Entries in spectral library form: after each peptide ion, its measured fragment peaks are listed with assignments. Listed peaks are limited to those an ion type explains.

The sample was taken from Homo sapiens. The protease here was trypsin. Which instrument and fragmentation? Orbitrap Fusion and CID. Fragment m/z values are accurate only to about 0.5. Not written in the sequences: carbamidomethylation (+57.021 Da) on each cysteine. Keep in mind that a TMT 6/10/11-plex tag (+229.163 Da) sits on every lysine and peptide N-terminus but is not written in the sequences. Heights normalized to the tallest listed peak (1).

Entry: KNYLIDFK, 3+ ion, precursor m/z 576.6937
> 376.3  0.154 y1 or y4^2+
> 432.8  0.268 y5^2+ or b3^2+
> 489.5  0.771 b4^2+
> 523.3  0.394 y2
> 546.2  0.504 b5^2+
> 559.3  0.141 a1
> 603.6  1.000 b6^2+
> 638.3  0.249 y3
> 677.3  0.149 b7^2+
> 751.3  0.267 y4
> 752.4  0.105 y4 M+1
Estimated confidence: high, 99%

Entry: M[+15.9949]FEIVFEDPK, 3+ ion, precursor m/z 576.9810
> 237.2  0.178 y2^2+
> 376.2  0.178 y1
> 433.1  0.482 b5^2+ or y5^2+
> 473.3  1.000 y2
> 474.4  0.109 y2 M+1
> 482.2  0.029 y6^2+
> 507.0  0.612 b6^2+
> 562.2  0.027 b7-H2O^2+
> 588.3  0.267 y3
> 589.5  0.041 y3 M+1
> 629.0  0.153 b8^2+
> 653.2  0.037 b3
> 717.4  0.149 y4
> 766.2  0.247 b4
> 767.3  0.057 b4 M+1
> 865.2  0.687 b5
> 866.3  0.228 b5 M+1
> 1012.3  0.060 b6
> 1256.3  0.076 b8
> 1257.4  0.034 b8 M+1
Estimated confidence: high, 99%

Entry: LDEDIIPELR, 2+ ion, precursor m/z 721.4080
> 288.2  0.538 y2
> 343.3  0.102 b1
> 458.2  0.330 b2
> 497.2  0.201 y4-NH3
> 514.3  0.211 y4
> 587.2  0.145 b3
> 627.3  0.112 y5
> 684.3  0.134 b4-H2O
> 702.3  1.000 b4
> 712.5  0.231 p-H2O^2+
> 740.4  0.702 y6
> 741.4  0.159 y6 M+1
> 815.3  0.314 b5
> 855.3  0.208 y7
> 928.3  0.794 b6
> 929.4  0.162 b6 M+1
> 984.2  0.416 y8
> 1099.3  0.166 y9
> 1154.5  0.873 b8
Estimated confidence: high, 99%

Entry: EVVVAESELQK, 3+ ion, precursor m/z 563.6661
> 309.6  0.117 y3^2+
> 364.5  0.093 b5^2+
> 376.4  0.596 y1
> 377.3  0.088 y1 M+1
> 417.5  0.050 y5^2+
> 429.0  0.698 b6^2+
> 458.4  0.048 b2
> 463.6  0.235 b7-H2O^2+
> 472.6  0.137 b7^2+
> 486.4  0.035 y2-H2O
> 487.4  0.062 y2-NH3
> 504.4  0.747 y2
> 505.4  0.094 y2 M+1
> 528.0  0.642 b8-H2O^2+
> 537.0  0.440 b8^2+
> 584.5  0.063 b9-H2O^2+
> 593.7  1.000 b9^2+
> 600.5  0.051 y3-NH3
> 617.4  0.232 y3
> 618.5  0.041 y3 M+1
> 648.5  0.031 b10-H2O^2+
> 656.4  0.139 b4
> 657.7  0.119 b10^2+
> 727.4  0.088 b5
> 746.6  0.030 y4
> 856.7  0.218 b6
Estimated confidence: high, 99%

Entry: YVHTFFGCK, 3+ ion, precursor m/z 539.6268
> 356.9  0.098 b4-H2O^2+
> 365.9  0.092 b4^2+
> 376.2  0.148 y1
> 430.4  0.112 b5-H2O^2+
> 439.5  0.095 b5^2+
> 512.9  0.168 b6^2+
> 518.3  0.048 y2-H2O
> 519.3  0.080 y2-NH3
> 533.6  1.000 p-H2O^3+
> 593.3  0.131 y3
> 621.4  0.062 b8^2+
> 629.3  0.054 b3
> 730.4  0.062 b4
> 740.3  0.129 y4
Estimated confidence: high, 98%